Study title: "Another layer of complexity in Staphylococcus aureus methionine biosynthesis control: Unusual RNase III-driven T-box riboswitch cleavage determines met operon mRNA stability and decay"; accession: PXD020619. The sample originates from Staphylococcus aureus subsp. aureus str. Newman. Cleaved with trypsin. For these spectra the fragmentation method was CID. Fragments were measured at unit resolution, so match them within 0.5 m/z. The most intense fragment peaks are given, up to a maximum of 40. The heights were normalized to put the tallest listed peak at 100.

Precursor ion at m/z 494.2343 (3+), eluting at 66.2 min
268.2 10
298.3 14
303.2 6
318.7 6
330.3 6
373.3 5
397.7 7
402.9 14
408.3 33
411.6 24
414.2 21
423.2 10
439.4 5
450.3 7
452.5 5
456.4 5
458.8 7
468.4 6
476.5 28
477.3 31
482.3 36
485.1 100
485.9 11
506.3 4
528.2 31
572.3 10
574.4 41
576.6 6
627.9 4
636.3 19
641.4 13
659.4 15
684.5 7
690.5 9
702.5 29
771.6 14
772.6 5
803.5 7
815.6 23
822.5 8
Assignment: AHNEPSWMTELR[Label:13C(6)15N(4)]
ID confidence: 75%
Peak labels:
mz,ion
528.2,b9++ or y4+
477.3,b8++
411.6,b7++
414.2,y6-H2O++
636.3,b6+
659.4,y5+
402.9,b7-H2O++
298.3,y2+
641.4,y5-H2O+
423.2,y6++
822.5,b7+
330.3,y5++
318.7,b6++
627.9,y10-H2O++
506.3,y8-H2O++